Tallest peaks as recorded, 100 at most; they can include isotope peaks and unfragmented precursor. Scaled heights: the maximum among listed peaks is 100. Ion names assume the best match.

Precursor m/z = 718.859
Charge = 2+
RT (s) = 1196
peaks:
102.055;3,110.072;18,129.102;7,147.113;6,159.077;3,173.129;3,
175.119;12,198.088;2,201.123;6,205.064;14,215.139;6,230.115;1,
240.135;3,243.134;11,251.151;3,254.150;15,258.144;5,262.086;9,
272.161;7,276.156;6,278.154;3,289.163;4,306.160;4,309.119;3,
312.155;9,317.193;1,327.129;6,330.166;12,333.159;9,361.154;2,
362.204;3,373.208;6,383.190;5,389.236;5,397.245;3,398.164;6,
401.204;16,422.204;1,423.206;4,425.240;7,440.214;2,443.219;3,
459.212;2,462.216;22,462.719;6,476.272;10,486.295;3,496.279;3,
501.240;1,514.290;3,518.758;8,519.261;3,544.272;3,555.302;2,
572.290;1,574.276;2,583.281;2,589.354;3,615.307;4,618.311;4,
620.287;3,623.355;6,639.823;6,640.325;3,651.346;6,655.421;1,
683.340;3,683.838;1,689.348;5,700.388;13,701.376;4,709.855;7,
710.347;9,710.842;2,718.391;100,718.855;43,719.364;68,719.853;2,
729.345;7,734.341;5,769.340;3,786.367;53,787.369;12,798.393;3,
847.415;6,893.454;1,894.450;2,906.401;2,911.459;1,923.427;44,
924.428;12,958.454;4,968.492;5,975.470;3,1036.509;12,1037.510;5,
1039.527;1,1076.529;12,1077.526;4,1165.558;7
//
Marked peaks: 175.119 (y1), 306.160 (y2), 443.219 (y3), 544.272 (y4), 615.307 (y5), 729.345 (y6), 786.367 (y7), 923.427 (y8), 462.216 (y8++), 1036.509 (y9), 518.758 (y9++), 1165.558 (y10), 583.281 (y10++), 639.823 (y11++), 683.340 (y12++), 159.077 (b2), 272.161 (b3), 401.204 (b4), 514.290 (b5), 651.346 (b6), 893.454 (b9), 769.340 (y7-NH3), 906.401 (y8-NH3), 574.276 (y10-H2O++), 254.150 (b3-H2O), 383.190 (b4-H2O), 496.279 (b5-H2O), 373.208 (a4), 486.295 (a5), 623.355 (a6), 709.855 (prec-H2O++), 710.347 (prec-NH3++), 718.855 (prec++), 173.129 (internal-SL-CO), 201.123 (internal-SL), 215.139 (internal-LE-CO), 243.134 (internal-LE), 251.151 (internal-LH), 312.155 (internal-SLE-H2O), 330.166 (internal-SLE), 102.055 (imm E), 110.072 (imm H), 462.719 (y8++ M+1), 519.261 (y9++ M+1), 640.325 (y11++ M+1), 683.838 (y12++ M+1), 710.842 (prec-NH3++ M+1), 787.369 (y7 M+1), 894.450 (b9 M+1), 924.428 (y8 M+1), 1037.510 (y9 M+1)
Rank 1: ASLELHGNATHMR (prob. 99%)
Modifications: none
Chemical formula: C59H97N21O19S
Calculated monoisotopic mass: 1435.6990 Da
Matched intensity: 54%
Organism: Myxococcus xanthus
Neutral mass: 1435.703 Da
Order not fixed by the main ion series: none
Looks chimeric with: M(+15.99)GGVTQLNEESGAK [z=2] - 147.113 (y1), 205.064 (b2), 262.086 (b3), 361.154 (b4), 362.204 (y4), 620.287 (y6), 847.415 (y8), 975.470 (y9), 1076.529 (y10)

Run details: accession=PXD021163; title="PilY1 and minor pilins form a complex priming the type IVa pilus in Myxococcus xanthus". Sampled organism(s): Myxococcus xanthus DK 1622. Sample details: strain: DK1622 derivative. Protein cleavage by trypsin. Mass spectrometer used: Q Exactive.